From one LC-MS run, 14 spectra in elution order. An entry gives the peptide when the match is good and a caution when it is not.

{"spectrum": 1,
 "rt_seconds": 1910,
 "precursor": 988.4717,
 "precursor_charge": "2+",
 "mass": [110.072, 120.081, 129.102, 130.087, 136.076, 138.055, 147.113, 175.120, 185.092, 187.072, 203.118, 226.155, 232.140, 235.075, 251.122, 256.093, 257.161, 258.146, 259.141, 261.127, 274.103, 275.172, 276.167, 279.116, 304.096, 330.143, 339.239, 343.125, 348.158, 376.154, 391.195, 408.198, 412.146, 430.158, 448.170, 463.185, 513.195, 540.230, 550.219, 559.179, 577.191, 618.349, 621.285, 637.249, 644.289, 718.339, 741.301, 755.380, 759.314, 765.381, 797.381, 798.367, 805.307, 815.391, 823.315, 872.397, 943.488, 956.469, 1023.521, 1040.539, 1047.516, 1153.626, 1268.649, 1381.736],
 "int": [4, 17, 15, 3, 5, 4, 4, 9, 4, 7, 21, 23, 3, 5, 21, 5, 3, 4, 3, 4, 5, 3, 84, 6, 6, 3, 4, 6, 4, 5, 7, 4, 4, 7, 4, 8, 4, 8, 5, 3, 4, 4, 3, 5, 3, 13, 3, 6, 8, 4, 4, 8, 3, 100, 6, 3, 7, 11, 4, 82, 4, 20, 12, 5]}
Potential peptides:
1. DASSSM(ox)LDLPKPPTEDTR (very high, 99%)
Explained intensity: 74%
Species: Homo sapiens
Fragment matches:
- y1, 175.120
- y2, 276.167
- y3, 391.195
- y5, 621.285
- y6, 718.339
- y7, 815.391
- y8, 943.488
- y9, 1040.539
- y10, 1153.626
- y11, 1268.649
- y12, 1381.736
- b2, 187.072
- b3, 274.103
- b5, 448.170
- b8, 823.315
- y2-NH3, 259.141
- y7-H2O, 797.381
- y7-NH3, 798.367
- y9-NH3, 1023.521
- b3-H2O, 256.093
- b4-H2O, 343.125
- b5-H2O, 430.158
- b6-H2O, 577.191
- b7-CH4SO, 644.289
- b8-CH4SO, 759.314
- b8-H2O, 805.307
- b9-CH4SO, 872.397
- precursor-CH4SO++, 956.469
- internal PK, 226.155
- internal SM(ox), 235.075
- internal M(ox)L, 261.127
- internal LPK, 339.239
- internal SM(ox)L, 348.158
- internal M(ox)LD, 376.154
- internal SM(ox)LD, 463.185
- internal PPTED, 540.230

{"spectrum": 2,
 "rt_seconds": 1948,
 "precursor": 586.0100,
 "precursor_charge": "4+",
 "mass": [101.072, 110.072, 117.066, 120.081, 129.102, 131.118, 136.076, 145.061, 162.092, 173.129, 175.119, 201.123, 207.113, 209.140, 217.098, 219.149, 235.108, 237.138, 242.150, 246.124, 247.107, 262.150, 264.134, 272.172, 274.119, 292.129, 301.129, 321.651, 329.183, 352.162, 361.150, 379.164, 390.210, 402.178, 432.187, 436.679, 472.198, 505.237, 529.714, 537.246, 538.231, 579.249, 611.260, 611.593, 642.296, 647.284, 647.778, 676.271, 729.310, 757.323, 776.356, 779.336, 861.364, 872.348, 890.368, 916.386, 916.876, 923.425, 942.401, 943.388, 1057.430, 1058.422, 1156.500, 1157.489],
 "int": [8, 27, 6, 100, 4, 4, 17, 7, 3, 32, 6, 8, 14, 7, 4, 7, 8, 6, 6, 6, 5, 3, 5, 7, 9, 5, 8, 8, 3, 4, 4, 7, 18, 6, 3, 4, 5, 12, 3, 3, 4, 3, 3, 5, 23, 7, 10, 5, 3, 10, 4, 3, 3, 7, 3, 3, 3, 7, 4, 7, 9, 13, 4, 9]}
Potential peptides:
1. GSFSIQYTYHVDAN(deam)DHDQSR (very high, 99%)
Explained intensity: 80%
Species: Homo sapiens
Fragment matches:
- y1, 175.119
- y2, 262.150
- y3, 390.210
- y4, 505.237
- y5, 642.296
- y5++, 321.651
- y6, 757.323
- y7, 872.348
- y7++, 436.679
- y8, 943.388
- y8++, 472.198
- y9, 1058.422
- y9++, 529.714
- y10, 1157.489
- y10++, 579.249
- y11++, 647.778
- y11+++, 432.187
- y12++, 729.310
- y14++, 861.364
- b2, 145.061
- b3, 292.129
- b4, 379.164
- y15-H2O++, 916.386
- y15-NH3++, 916.876
- b3-H2O, 274.119
- b4-H2O, 361.150
- a2, 117.066
- a3, 264.134
- internal SI-CO, 173.129
- internal SI, 201.123
- internal SF-CO, 207.113
- internal SF-H2O, 217.098
- internal SF, 235.108
- internal IQ, 242.150
- internal YH, 301.129
- internal SIQ, 329.183
- internal HVD, 352.162
- internal TYH, 402.178
- Imm-Q, 101.072
- Imm-H, 110.072
- Imm-F, 120.081
- Imm-Y, 136.076

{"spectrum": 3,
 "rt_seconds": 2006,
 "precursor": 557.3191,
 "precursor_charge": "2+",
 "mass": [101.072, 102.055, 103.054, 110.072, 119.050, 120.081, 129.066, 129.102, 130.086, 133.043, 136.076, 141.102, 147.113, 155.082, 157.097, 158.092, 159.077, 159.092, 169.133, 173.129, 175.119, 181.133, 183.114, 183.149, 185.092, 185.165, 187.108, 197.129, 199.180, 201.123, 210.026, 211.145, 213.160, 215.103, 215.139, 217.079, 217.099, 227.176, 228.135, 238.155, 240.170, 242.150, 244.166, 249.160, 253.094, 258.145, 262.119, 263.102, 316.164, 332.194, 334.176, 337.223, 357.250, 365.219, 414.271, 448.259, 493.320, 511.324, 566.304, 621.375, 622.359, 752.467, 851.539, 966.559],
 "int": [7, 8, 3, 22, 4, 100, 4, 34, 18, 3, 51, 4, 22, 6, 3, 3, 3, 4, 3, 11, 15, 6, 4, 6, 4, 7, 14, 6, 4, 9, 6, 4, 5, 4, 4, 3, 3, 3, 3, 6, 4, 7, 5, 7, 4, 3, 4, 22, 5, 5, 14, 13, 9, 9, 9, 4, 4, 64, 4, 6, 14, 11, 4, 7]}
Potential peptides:
1. FN(deam)VIQPGPIK (very high, 99%)
Explained intensity: 59%
Species: Homo sapiens
Fragment matches:
- y1, 147.113
- y3, 357.250
- y4, 414.271
- y5, 511.324
- y7, 752.467
- y8, 851.539
- y9, 966.559
- b2, 263.102
- y1-H2O, 129.102
- y1-NH3, 130.086
- y6-NH3, 622.359
- a3, 334.176
- internal PG, 155.082
- internal PI-CO, 183.149
- internal VI-CO, 185.165
- internal N(deam)V-CO, 187.108
- internal PI, 211.145
- internal VI, 213.160
- internal N(deam)V, 215.103
- internal IQ, 242.150
- internal PGPI, 365.219
- Imm-Q, 101.072
- Imm-F, 120.081

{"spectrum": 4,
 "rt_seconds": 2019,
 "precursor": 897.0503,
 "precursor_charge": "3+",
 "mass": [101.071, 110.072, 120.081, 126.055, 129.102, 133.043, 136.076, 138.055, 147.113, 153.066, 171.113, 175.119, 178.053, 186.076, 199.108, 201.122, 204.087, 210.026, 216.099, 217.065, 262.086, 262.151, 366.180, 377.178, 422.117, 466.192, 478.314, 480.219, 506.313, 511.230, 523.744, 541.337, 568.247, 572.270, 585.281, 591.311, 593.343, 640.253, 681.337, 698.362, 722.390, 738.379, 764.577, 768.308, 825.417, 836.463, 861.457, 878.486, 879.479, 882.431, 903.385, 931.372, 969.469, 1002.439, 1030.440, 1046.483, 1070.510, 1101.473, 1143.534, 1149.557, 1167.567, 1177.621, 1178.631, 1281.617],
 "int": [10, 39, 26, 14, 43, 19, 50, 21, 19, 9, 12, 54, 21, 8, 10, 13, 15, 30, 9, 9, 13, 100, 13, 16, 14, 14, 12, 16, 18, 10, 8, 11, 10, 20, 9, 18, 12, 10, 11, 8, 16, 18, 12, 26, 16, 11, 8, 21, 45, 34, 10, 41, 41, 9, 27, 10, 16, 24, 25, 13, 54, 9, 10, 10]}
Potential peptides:
1. DIHNC(cam)QYVAC(cam)M(ox)NPTSGSFTIDSR (very high, 99%)
Explained intensity: 61%
Species: Homo sapiens
Fragment matches:
- y1, 175.119
- y2, 262.151
- y3, 377.178
- y5, 591.311
- y6, 738.379
- y7, 825.417
- y8, 882.431
- y9, 969.469
- y10, 1070.510
- y11, 1167.567
- y12, 1281.617
- b3, 366.180
- b4, 480.219
- b5, 640.253
- b6, 768.308
- b7, 931.372
- b7++, 466.192
- b8, 1030.440
- b9, 1101.473
- y11-H2O, 1149.557
- a2, 201.122
- a7, 903.385
- internal VA, 171.113
- internal PT, 199.108
- internal M(ox)N, 262.086
- internal C(cam)M(ox)N, 422.117
- Imm-Q, 101.071
- Imm-H, 110.072
- Imm-F, 120.081
- Imm-C(cam), 133.043
- Imm-Y, 136.076

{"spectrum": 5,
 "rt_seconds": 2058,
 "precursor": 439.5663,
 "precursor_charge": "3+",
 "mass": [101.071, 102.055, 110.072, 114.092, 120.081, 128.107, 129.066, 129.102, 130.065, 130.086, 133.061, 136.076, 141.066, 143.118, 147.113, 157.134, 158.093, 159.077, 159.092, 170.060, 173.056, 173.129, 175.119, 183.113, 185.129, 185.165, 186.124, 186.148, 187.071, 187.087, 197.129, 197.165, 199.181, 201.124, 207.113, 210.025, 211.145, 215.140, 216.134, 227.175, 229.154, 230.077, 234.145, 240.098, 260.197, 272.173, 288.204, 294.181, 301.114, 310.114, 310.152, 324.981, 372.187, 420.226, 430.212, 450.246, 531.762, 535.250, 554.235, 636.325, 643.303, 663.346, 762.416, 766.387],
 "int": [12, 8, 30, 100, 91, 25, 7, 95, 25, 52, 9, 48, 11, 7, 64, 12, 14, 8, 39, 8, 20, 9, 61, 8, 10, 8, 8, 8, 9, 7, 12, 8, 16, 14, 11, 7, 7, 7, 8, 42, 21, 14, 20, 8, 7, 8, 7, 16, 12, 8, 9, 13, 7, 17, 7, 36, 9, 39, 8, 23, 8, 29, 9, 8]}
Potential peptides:
1. (ac)-VIADNVKDWSK (very high, 99%)
Explained intensity: 42%
Species: Homo sapiens
Fragment matches:
- y1, 147.113
- y2, 234.145
- y3, 420.226
- y4, 535.250
- y5, 663.346
- y6, 762.416
- y9++, 531.762
- y1-H2O, 129.102
- y1-NH3, 130.086
- y2-H2O, 216.134
- a1, 114.092
- a2, 227.175
- internal ADN, 301.114
- internal KDW, 430.212
- Imm-W, 159.092

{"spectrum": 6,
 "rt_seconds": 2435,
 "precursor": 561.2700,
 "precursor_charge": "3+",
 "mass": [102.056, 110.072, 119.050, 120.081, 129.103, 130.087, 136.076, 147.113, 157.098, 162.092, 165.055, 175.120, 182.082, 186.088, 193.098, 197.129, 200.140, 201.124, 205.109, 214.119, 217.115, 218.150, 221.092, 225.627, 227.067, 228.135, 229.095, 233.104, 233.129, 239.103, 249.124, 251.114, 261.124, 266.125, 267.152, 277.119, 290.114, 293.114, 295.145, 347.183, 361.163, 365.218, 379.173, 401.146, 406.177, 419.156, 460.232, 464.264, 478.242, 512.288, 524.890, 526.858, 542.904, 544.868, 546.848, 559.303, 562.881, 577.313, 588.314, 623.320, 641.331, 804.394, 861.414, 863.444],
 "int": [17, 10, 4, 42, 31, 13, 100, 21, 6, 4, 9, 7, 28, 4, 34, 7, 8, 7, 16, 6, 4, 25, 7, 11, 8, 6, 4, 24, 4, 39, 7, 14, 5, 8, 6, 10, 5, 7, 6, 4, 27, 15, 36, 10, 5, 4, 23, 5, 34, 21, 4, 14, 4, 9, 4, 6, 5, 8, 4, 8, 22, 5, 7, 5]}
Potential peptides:
1. (ac)-AHQVVEDGYEFFAK (high, 90%)
Explained intensity: 72%
Fragment matches:
- y1, 147.113
- y2, 218.150
- y3, 365.218
- y4, 512.288
- y5, 641.331
- y6, 804.394
- y7, 861.414
- b2, 251.114
- b3, 379.173
- b4, 478.242
- b5, 577.313
- y1-H2O, 129.103
- y1-NH3, 130.087
- y2-H2O, 200.140
- y2-NH3, 201.124
- y5-H2O, 623.320
- b2-H2O, 233.104
- b3-H2O, 361.163
- b4-H2O, 460.232
- b5-H2O, 559.303
- internal GY-CO, 193.098
- internal GY, 221.092
- internal QV, 228.135
- internal EF-CO, 249.124
- internal HQ, 266.125
- internal FF-CO, 267.152
- internal EF, 277.119
- internal YE, 293.114
- internal FF, 295.145
- internal HQVV, 464.264
- Imm-E, 102.056
- Imm-H, 110.072
- Imm-F, 120.081
- Imm-Y, 136.076

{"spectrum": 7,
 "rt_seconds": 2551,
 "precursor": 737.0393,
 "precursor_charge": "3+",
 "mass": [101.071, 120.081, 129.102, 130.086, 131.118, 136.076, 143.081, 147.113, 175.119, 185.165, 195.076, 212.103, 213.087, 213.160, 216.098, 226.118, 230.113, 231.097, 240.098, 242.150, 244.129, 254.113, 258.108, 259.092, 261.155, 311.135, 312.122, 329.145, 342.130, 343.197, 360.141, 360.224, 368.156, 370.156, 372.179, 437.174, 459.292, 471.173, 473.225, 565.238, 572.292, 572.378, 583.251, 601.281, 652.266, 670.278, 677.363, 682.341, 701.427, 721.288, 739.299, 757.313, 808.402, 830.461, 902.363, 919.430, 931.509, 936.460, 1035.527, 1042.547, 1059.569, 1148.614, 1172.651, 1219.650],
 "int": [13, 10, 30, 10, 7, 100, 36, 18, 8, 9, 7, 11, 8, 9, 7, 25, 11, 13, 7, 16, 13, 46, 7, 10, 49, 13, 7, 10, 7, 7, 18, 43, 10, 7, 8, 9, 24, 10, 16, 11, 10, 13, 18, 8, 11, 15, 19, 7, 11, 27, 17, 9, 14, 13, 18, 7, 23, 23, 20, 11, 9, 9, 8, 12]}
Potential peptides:
1. (ac)-TQGGSQSSYVLQTEELVVNK (very high, 99%)
Explained intensity: 65%
Species: Homo sapiens
Fragment matches:
- y1, 147.113
- y2, 261.155
- y3, 360.224
- y4, 459.292
- y5, 572.378
- y7, 830.461
- y8, 931.509
- y9, 1059.569
- y10, 1172.651
- b3, 329.145
- y1-H2O, 129.102
- y1-NH3, 130.086
- y3-NH3, 343.197
- y9-NH3, 1042.547
- b2-H2O, 254.113
- b3-H2O, 311.135
- b3-NH3, 312.122
- b4-H2O, 368.156
- b6-H2O, 583.251
- b7-H2O, 670.278
- b8-H2O, 757.313
- a2, 244.129
- internal VL-CO, 185.165
- internal QT-H2O, 212.103
- internal TE-H2O, 213.087
- internal VL, 213.160
- internal SQ, 216.098
- internal QT, 230.113
- internal TE, 231.097
- internal LQ, 242.150
- internal EE, 259.092
- internal TEE-H2O, 342.130
- internal TEE, 360.141
- internal EEL, 372.179
- internal TEEL, 473.225
- Imm-Q, 101.071
- Imm-Y, 136.076

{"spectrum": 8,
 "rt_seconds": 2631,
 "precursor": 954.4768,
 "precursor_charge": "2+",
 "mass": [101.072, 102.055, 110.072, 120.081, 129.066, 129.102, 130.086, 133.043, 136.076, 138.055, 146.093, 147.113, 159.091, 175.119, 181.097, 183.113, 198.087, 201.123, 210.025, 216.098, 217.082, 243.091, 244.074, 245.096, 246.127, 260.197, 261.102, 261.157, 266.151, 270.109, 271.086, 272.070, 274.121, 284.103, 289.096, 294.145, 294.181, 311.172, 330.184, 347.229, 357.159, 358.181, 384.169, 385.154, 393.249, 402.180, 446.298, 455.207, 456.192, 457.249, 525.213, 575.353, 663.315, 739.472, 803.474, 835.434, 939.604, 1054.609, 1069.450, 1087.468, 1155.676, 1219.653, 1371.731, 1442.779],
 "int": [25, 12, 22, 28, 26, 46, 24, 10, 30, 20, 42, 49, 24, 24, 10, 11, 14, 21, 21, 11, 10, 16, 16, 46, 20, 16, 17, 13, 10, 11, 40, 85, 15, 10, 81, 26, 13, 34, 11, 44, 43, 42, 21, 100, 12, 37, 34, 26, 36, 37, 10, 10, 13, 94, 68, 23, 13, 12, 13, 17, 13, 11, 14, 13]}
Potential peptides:
1. QC(cam)IASETDSLPM(ox)IVSIK (very high, 99%)
Explained intensity: 66%
Species: Homo sapiens
Fragment matches:
- y1, 147.113
- y2, 260.197
- y3, 347.229
- y4, 446.298
- y7, 803.474
- y11, 1219.653
- b2, 289.096
- b3, 402.180
- y1-H2O, 129.102
- y1-NH3, 130.086
- y7-CH4SO, 739.472
- y10-CH4SO, 1054.609
- y13-CH4SO, 1371.731
- y14-CH4SO, 1442.779
- b2-H2O, 271.086
- b2-NH3, 272.070
- b3-H2O, 384.169
- b3-NH3, 385.154
- b4-H2O, 455.207
- b4-NH3, 456.192
- b10-H2O, 1087.468
- a1, 101.072
- a2, 261.102
- internal SL-H2O, 183.113
- internal SL, 201.123
- internal SE, 217.082
- internal PM(ox), 245.096
- internal C(cam)I-CO, 246.127
- internal C(cam)I, 274.121
- internal LPM(ox), 358.181
- internal PM(ox)IV, 457.249
- Imm-E, 102.055
- Imm-C(cam), 133.043

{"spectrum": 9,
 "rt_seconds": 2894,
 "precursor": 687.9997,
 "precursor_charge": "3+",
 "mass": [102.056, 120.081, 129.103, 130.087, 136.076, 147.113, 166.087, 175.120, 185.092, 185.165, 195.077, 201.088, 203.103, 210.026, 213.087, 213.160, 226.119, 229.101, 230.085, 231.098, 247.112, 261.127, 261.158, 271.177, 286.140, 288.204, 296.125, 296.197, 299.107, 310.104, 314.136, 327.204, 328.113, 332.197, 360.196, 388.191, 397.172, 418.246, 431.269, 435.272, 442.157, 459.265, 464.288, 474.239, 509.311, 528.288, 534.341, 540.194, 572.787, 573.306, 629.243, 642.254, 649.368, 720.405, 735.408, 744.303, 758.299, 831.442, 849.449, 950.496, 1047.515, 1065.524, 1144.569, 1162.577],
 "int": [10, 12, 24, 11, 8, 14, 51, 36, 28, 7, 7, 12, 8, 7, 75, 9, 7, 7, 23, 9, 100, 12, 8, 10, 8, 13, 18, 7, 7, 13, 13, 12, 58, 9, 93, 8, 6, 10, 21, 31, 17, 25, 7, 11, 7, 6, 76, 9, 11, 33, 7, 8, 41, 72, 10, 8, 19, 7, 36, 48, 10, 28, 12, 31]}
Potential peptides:
1. VM(ox)LVNPDDPDTEADVFLR (very high, 99%)
Explained intensity: 81%
Species: Homo sapiens
Fragment matches:
- y1, 175.120
- y2, 288.204
- y3, 435.272
- y4, 534.341
- y5, 649.368
- y6, 720.405
- y7, 849.449
- y8, 950.496
- y9, 1065.524
- y10, 1162.577
- b2, 247.112
- b3, 360.196
- b4, 459.265
- b5, 573.306
- y2-NH3, 271.177
- y3-NH3, 418.246
- y7-H2O, 831.442
- y9-H2O, 1047.515
- y10-H2O, 1144.569
- y10-H2O++, 572.787
- b2-H2O, 229.101
- b3-CH4SO, 296.197
- b5-CH4SO, 509.311
- a3, 332.197
- a4, 431.269
- internal PD-CO, 185.092
- internal LV-CO, 185.165
- internal EA, 201.088
- internal TE-CO, 203.103
- internal PD, 213.087
- internal LV, 213.160
- internal TE, 231.098
- internal M(ox)L, 261.127
- internal ADV, 286.140
- internal PDT-H2O, 296.125
- internal PDT, 314.136
- internal LVN, 327.204
- internal PDD, 328.113
- internal NPDD, 442.157
- internal M(ox)LVN, 474.239
- internal PDDPD, 540.194
- internal PDTEAD, 629.243
- Imm-E, 102.056
- Imm-F, 120.081

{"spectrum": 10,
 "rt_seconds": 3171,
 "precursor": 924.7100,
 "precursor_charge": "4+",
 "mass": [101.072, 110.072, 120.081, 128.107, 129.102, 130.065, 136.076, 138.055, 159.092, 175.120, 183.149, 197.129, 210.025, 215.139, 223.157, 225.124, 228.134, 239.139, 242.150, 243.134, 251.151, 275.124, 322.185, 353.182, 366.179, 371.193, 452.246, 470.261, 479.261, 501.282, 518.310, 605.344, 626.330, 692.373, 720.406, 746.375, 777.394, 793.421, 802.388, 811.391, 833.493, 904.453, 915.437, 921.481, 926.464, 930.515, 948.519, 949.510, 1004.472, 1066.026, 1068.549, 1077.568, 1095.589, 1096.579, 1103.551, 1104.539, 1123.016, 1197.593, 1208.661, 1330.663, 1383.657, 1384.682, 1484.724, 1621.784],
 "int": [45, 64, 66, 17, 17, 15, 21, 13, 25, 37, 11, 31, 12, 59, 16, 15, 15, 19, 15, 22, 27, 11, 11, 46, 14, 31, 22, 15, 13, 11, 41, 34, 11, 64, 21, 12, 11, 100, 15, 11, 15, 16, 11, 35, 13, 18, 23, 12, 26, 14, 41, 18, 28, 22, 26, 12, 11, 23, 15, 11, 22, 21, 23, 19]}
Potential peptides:
1. ELQVLHIDFLNQDNAVSHHTWEFQTSSPVFR via the M+1 peak (high, 90%)
Explained intensity: 79%
Species: Homo sapiens
Fragment matches:
- y1, 175.120
- y2, 322.185
- y4, 518.310
- y5, 605.344
- y6, 692.373
- y7, 793.421
- y8, 921.481
- y9, 1068.549
- y10, 1197.593
- y11, 1383.657
- y12, 1484.724
- y13, 1621.784
- y13++, 811.391
- y19++, 1123.016
- b2, 243.134
- b3, 371.193
- b4, 470.261
- b6, 720.406
- b7, 833.493
- b8, 948.519
- b9, 1095.589
- b10, 1208.661
- y4-NH3, 501.282
- y8-NH3, 904.453
- y13-H2O++, 802.388
- b2-H2O, 225.124
- b3-H2O, 353.182
- b4-H2O, 452.246
- b8-H2O, 930.515
- b9-H2O, 1077.568
- a2, 215.139
- internal PV, 197.129
- internal LH-CO, 223.157
- internal QV, 228.134
- internal LQ, 242.150
- internal LH, 251.151
- internal HH, 275.124
- internal HID, 366.179
- internal LHID, 479.261
- Imm-Q, 101.072
- Imm-H, 110.072
- Imm-F, 120.081
- Imm-W, 159.092

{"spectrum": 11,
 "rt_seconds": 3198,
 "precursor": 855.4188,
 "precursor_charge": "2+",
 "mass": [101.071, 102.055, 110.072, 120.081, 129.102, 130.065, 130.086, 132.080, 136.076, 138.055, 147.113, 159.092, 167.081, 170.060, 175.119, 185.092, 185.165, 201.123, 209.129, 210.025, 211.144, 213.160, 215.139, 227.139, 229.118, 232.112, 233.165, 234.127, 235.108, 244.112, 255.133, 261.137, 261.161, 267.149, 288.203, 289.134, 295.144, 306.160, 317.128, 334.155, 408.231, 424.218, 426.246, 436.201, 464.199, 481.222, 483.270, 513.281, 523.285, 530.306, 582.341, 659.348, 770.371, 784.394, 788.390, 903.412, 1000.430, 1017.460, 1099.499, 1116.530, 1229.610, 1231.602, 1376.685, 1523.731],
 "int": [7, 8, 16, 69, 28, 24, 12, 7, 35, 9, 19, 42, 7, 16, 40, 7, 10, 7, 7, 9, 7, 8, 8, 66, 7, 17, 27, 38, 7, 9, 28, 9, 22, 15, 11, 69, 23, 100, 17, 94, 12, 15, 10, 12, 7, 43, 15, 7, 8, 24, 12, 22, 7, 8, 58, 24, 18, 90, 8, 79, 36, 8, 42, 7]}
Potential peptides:
1. WFFLVNDEENQIR (very high, 99%)
Explained intensity: 61%
Species: Homo sapiens
Fragment matches:
- y1, 175.119
- y2, 288.203
- y4, 530.306
- y5, 659.348
- y6, 788.390
- y7, 903.412
- y8, 1017.460
- y9, 1116.530
- y10, 1229.610
- y11, 1376.685
- b2, 334.155
- b3, 481.222
- y4-NH3, 513.281
- y8-NH3, 1000.430
- y9-NH3, 1099.499
- a2, 306.160
- internal LV-CO, 185.165
- internal LV, 213.160
- internal FL-CO, 233.165
- internal FL, 261.161
- internal FF-CO, 267.149
- internal FF, 295.144
- internal FFL, 408.231
- Imm-Q, 101.071
- Imm-E, 102.055
- Imm-F, 120.081
- Imm-W, 159.092

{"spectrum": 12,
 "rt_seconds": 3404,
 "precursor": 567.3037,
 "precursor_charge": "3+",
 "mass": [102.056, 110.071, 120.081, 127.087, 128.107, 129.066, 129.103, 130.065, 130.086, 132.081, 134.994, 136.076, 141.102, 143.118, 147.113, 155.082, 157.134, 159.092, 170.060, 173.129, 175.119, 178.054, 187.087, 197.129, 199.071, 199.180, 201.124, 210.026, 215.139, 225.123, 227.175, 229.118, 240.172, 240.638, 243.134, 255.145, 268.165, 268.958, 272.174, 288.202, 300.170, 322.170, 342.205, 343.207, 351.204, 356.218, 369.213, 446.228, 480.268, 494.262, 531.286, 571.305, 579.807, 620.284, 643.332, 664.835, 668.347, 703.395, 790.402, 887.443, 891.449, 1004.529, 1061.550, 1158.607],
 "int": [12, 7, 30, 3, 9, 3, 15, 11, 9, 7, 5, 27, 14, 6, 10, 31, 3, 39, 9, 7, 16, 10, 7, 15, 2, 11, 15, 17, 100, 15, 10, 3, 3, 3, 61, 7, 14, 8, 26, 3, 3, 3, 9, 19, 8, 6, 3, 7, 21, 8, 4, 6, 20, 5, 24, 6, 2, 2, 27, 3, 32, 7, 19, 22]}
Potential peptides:
1. (ac)-SLLWPGLTFYHAPR (very high, 99%)
Explained intensity: 73%
Species: Homo sapiens
Fragment matches:
- y1, 175.119
- y2, 272.174
- y3, 343.207
- y4, 480.268
- y4++, 240.638
- y5, 643.332
- y5++, 322.170
- y6, 790.402
- y7, 891.449
- y7++, 446.228
- y8, 1004.529
- y9, 1061.550
- y9++, 531.286
- y10, 1158.607
- y10++, 579.807
- b2, 243.134
- b3, 356.218
- y2-NH3, 255.145
- y8-NH3++, 494.262
- b2-H2O, 225.123
- a1, 102.056
- a2, 215.139
- internal PG-CO, 127.087
- internal PG, 155.082
- internal LL-CO, 199.180
- internal LL, 227.175
- internal PGL, 268.165
- internal LW, 300.170
- internal PGLT, 369.213
- Imm-H, 110.071
- Imm-F, 120.081
- Imm-Y, 136.076
- Imm-W, 159.092

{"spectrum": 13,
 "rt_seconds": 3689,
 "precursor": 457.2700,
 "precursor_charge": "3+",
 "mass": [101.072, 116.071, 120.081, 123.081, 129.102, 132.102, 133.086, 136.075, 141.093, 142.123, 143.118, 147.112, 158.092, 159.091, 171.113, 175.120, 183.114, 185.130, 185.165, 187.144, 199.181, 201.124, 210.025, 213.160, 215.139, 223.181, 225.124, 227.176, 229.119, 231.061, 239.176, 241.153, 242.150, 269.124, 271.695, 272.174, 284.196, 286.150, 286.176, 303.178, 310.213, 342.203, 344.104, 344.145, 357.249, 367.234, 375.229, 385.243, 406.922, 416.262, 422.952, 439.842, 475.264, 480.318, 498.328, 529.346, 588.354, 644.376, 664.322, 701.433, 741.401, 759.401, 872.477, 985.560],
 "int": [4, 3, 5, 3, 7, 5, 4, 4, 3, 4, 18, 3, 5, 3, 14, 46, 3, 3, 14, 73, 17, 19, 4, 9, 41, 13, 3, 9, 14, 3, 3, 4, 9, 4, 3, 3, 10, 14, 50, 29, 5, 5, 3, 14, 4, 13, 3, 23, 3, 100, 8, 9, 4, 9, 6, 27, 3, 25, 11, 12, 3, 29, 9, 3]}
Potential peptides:
1. TIAVLLDDILQR (moderate, 70%)
2. TLAVLLDN(deam)ILQR (very low, 20%)
Fragment matches (top candidate):
- y1, 175.120
- y2, 303.178
- y3, 416.262
- y4, 529.346
- y5, 644.376
- y6, 759.401
- y7, 872.477
- y8, 985.560
- b2, 215.139
- b3, 286.176
- b4, 385.243
- b5, 498.328
- y1-NH3, 158.092
- y2-NH3, 286.150
- b4-H2O, 367.234
- b5-H2O, 480.318
- a2, 187.144
- a4, 357.249
- internal AV-CO, 143.118
- internal AV, 171.113
- internal IA, 185.130
- internal VL-CO, 185.165
- internal LL-CO, 199.181
- internal LD-CO, 201.124
- internal VL, 213.160
- internal LL, 227.176
- internal LD, 229.119
- internal DD, 231.061
- internal LQ, 242.150
- internal IAV, 284.196
- internal LLD, 342.203
- internal LDD, 344.145
- Imm-Q, 101.072

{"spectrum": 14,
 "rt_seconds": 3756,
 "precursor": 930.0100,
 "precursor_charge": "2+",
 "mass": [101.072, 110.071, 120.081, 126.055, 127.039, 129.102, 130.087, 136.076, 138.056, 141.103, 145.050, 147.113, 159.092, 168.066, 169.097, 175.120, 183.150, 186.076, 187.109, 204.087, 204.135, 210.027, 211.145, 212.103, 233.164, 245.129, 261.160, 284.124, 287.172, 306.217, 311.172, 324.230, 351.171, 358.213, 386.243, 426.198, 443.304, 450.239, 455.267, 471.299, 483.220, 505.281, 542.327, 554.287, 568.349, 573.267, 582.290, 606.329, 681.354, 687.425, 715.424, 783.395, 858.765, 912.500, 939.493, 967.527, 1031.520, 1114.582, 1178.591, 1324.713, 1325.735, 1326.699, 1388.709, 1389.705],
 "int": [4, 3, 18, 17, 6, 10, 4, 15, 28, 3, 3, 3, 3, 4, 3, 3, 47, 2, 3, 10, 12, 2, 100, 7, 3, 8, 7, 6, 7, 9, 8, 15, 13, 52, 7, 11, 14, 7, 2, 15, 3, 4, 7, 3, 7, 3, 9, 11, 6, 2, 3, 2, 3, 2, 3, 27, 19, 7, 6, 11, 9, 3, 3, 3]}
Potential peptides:
1. IPIFPLFPNVDGVVM(ox)GK (very high, 99%)
Explained intensity: 73%
Species: Homo sapiens
Fragment matches:
- y1, 147.113
- y2, 204.135
- y3, 351.171
- y4, 450.239
- y6, 606.329
- y10, 1031.520
- y11, 1178.591
- b2, 211.145
- b3, 324.230
- b4, 471.299
- b5, 568.349
- y1-H2O, 129.102
- y1-NH3, 130.087
- y2-NH3, 187.109
- y3-CH4SO, 287.172
- y4-CH4SO, 386.243
- y6-CH4SO, 542.327
- y10-CH4SO, 967.527
- b3-H2O, 306.217
- a2, 183.150
- a4, 443.304
- internal PN, 212.103
- internal IF-CO, 233.164
- internal FP, 245.129
- internal IF, 261.160
- internal PNV, 311.172
- internal PIF, 358.213
- internal PNVD, 426.198
- internal PIFP, 455.267
- internal PNVDG, 483.220
- internal FPLF, 505.281
- internal PNVDGV, 582.290
- internal PIFPLF, 715.424
- Imm-F, 120.081

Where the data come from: The material is from Homo sapiens. Sample conditions: material: ejaculated spermatozoa. Protease: trypsin. Fragmentation was done with HCD.